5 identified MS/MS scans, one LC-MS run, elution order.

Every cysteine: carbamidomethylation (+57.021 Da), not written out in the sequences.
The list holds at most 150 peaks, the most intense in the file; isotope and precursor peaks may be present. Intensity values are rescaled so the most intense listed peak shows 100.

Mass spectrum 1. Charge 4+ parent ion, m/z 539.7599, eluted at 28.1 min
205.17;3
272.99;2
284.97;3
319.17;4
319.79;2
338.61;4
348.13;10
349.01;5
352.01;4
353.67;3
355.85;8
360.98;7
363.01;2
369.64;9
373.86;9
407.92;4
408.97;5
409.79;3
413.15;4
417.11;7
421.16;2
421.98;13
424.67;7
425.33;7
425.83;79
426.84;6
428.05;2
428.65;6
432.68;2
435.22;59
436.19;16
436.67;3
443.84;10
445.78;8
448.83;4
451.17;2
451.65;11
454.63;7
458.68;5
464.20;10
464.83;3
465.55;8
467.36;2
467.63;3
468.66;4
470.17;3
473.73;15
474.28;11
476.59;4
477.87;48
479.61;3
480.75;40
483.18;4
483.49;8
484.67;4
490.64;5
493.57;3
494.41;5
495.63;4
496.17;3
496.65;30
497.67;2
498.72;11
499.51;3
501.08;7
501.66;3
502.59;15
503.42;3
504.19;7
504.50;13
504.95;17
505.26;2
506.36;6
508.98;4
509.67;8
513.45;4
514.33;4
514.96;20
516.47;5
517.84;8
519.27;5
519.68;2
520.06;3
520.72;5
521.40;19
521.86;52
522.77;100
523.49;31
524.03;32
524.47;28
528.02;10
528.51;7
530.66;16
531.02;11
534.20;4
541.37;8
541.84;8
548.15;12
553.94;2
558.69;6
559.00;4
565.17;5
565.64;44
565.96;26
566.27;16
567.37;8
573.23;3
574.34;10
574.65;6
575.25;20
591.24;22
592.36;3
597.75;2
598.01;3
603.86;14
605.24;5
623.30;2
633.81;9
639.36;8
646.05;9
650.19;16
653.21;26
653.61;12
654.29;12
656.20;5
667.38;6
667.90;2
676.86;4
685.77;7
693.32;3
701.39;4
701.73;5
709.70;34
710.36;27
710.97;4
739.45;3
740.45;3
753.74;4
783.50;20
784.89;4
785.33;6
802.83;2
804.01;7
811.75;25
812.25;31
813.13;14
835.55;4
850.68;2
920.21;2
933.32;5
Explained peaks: 348.13 y4; 435.22 y5 +S; 534.20 y6 +V; 591.24 y7 +G; 369.64 y8(2+) +M[+15.9949]; 656.20 b6; 653.21 b11(2+); 709.70 b12(2+) +L; 783.50 b13(2+) +M[+15.9949]; 812.25 b14(2+) +G; 603.86 b10(2+) or b16(3+); 436.19 y5 13C; 592.36 y7 13C
Best match: STTNHDHHIYVLM[+15.9949]GVSGSGK (firm, 99%)

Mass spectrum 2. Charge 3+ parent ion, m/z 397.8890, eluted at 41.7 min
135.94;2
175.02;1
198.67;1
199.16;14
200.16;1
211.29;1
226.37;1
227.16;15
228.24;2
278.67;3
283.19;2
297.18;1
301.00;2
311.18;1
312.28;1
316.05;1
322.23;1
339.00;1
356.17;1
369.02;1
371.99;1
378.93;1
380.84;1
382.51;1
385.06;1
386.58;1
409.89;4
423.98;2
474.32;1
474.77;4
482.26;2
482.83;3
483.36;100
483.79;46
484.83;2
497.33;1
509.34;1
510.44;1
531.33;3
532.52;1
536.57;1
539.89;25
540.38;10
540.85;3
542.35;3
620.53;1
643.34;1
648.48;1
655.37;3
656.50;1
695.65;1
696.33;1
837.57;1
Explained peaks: 655.37 y6; 409.89 y7(2+) +Y; 483.36 y8(2+) +F; 539.89 y9(2+) +L; 227.16 b2 +IL; 199.16 a2; 656.50 y6 13C
Best match: ILFYTGVNHK (good, 90%); [+42.0106]-AIPAFGLGTFR (speculative, 5%)

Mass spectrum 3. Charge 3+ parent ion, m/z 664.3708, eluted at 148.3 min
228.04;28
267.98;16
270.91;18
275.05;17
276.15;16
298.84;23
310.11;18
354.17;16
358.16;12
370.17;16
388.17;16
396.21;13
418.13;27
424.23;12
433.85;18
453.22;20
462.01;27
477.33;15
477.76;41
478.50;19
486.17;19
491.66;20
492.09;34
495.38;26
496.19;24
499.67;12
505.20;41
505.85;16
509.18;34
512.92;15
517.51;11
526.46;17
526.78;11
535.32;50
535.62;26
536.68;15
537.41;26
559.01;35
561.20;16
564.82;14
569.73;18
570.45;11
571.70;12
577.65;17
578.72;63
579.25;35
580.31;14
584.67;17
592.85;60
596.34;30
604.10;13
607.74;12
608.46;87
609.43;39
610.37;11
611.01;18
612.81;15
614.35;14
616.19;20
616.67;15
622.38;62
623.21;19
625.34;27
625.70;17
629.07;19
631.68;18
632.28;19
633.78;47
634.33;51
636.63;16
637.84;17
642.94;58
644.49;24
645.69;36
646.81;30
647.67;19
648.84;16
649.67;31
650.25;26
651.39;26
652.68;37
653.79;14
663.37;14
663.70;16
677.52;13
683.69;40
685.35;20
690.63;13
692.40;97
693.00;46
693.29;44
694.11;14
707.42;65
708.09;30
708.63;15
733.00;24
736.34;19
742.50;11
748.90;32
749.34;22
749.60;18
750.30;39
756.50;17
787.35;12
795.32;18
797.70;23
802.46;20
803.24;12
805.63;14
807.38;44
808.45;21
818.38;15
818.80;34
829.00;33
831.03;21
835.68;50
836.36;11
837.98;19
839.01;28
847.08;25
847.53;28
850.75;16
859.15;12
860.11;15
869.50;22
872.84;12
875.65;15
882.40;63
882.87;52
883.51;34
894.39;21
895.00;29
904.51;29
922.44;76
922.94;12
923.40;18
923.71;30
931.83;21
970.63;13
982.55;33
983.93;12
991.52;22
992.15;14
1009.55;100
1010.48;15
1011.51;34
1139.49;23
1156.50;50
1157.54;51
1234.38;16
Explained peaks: 275.05 y3 +AGK; 388.17 y4 +I; 535.32 y5 +F; 622.38 y6 +S; 750.30 y8 +GA; 807.38 y9 +G; 505.20 y11(2+) +SN; 578.72 y12(2+) +F; 748.90 y15(2+) +IVQ; 882.40 y18(2+) +APV; 228.04 b2 +VK; 396.21 b4 +AP; 495.38 b5 +V; 608.46 b6 +I; 707.42 b7 +V; 835.68 b8 +Q; 982.55 b9 +F; 492.09 b9(2+); 649.67 b13(2+); 922.44 b19(2+); 609.43 b6 13C; 623.21 y6 13C; 808.45 y9 13C
Best match: VKAPVIVQFSNGGASFIAGK at M+1 (good, 90%)

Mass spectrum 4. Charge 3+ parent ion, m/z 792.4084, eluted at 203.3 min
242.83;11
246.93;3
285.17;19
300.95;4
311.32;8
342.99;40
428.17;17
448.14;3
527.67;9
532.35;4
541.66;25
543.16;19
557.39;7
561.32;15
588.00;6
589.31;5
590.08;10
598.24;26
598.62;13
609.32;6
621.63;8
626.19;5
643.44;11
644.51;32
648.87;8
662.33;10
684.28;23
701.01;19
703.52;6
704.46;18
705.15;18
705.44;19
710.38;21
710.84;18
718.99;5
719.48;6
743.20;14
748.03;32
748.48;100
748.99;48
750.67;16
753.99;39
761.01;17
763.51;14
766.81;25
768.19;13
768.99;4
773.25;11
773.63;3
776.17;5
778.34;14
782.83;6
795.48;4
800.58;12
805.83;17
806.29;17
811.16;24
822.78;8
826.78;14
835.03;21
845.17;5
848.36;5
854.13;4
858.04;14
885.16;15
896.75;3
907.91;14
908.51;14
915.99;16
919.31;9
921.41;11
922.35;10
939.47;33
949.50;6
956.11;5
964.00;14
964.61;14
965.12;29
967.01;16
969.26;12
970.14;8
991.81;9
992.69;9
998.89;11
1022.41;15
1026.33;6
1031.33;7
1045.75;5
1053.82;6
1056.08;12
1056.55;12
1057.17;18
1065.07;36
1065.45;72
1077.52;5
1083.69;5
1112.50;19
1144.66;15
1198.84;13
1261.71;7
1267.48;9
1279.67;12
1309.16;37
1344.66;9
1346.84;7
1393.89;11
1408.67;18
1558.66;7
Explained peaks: 448.14 y4; 561.32 y5 +L; 598.24 y10(2+); 662.33 y11(2+) +Q; 527.67 b10(2+); 826.78 b15(2+); 907.91 b16(2+) +Y; 964.61 b17(2+) +L; 1077.52 b19-H2O(2+)
Best match: LHRGNFTAVGQQIQTYLEDGK (good, 90%)

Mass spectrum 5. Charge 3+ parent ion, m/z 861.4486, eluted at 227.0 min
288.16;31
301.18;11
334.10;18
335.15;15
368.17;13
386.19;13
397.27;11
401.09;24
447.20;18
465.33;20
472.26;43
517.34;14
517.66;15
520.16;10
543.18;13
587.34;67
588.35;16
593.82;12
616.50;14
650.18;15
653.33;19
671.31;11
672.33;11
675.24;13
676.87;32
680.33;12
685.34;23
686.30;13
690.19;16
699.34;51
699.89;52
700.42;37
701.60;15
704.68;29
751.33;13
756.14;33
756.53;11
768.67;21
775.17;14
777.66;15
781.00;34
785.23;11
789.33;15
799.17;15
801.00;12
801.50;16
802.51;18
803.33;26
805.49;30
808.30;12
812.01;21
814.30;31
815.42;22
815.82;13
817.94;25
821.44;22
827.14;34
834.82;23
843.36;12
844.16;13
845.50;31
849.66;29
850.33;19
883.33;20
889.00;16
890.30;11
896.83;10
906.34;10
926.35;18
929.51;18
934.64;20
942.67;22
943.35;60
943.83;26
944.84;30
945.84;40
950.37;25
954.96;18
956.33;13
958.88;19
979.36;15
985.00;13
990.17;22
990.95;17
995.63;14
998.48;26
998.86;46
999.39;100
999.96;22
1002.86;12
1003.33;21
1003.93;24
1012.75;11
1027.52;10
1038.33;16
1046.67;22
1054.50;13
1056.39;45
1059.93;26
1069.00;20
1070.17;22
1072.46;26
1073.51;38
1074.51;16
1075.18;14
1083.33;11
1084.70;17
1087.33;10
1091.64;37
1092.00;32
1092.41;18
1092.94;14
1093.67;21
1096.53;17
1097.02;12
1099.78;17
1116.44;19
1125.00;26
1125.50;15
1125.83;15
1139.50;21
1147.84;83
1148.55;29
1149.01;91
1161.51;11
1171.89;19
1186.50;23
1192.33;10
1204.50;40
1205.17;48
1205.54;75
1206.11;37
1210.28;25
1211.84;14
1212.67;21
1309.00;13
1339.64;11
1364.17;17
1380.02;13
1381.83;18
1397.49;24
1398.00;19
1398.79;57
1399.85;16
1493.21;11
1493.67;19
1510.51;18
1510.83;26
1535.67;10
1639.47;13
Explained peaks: 288.16 y2 +LR; 472.26 y4 +AL; 587.34 y5 +D; 700.42 y6 +L; 814.30 y7 +N; 943.35 y8 +E; 1072.46 y9 +E; 1125.00 y19(2+); 1210.28 y21(2+) +GI; 334.10 b3 +YGI; 447.20 b4 +I; 675.24 b6 +LD; 803.33 b8 +GA; 950.37 b9 +F; 699.34 b12(2+) +FNW; 1510.83 b13 +L; 756.14 b13(2+); 998.86 b17(2+); 1056.39 b18(2+) +D; 1091.64 b19(2+) +A; 1147.84 b20(2+) +L; 1204.50 b21(2+) +L; 1054.50 y9-H2O; 588.35 y5 13C; 701.60 y6 13C
Best match: YGIILDGAFFNWLEENLDALLR (firm, 99%)

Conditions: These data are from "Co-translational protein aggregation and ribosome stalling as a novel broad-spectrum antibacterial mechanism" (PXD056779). Organism of origin: Escherichia coli. Sample conditions: material: cells. Proteolytic enzyme: trypsin. MS/MS acquired on LTQ Orbitrap Elite. MS2 resolution: low (0.5 m/z tolerance).